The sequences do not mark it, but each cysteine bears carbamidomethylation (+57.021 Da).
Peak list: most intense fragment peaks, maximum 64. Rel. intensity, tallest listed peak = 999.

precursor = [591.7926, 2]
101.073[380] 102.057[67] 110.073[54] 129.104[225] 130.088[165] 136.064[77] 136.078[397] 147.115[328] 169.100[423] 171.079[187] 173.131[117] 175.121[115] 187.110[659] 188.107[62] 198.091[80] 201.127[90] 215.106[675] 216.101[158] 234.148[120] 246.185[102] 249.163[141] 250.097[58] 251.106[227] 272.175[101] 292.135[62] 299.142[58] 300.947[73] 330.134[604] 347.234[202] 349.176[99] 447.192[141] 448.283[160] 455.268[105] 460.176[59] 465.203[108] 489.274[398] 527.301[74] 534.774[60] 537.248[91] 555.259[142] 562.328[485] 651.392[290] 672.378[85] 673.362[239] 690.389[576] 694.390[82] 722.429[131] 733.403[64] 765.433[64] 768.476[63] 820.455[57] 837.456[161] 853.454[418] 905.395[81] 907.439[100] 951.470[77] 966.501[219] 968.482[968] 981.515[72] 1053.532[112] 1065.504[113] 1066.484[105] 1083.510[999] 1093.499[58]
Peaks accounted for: imm Q 101.073, y1-H2O 129.104, y1-NH3 130.088, imm Y 136.078, y1 147.115, int. TV-CO 173.131, a2 187.110, int. NT-CO 188.107, int. NT-H2O 198.091, int. TV 201.127, b2 215.106, int. NT 216.101, y2 246.185, int. YQ 292.135, b3 330.134, y3 347.234, y4 448.283, y5 562.328, y6-H2O 672.378, y6-NH3 673.362, y6 690.389, y7 853.454, y8 968.482, y9-H2O 1065.504, y9-NH3 1066.484, y9 1083.510
Likeliest peptide: VDDYQNTTVK - very high, 99%
Molecular formula: C50H79N13O20; Calculated monoisotopic mass: 1181.5564 Da; Cleavages seen: 9 of 9; Species: Carnobacterium divergens; Order taken from the database: none

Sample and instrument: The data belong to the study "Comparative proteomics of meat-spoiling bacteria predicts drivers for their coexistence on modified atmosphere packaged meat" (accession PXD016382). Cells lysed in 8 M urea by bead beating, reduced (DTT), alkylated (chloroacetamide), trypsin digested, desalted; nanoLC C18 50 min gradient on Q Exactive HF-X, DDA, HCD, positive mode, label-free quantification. Experimental condition: material: bacterial cells; medium: meat simulation medium; time: exponential growth phase. The digesting enzyme was trypsin. Recorded with HCD fragmentation (instrument: Q Exactive HF-X).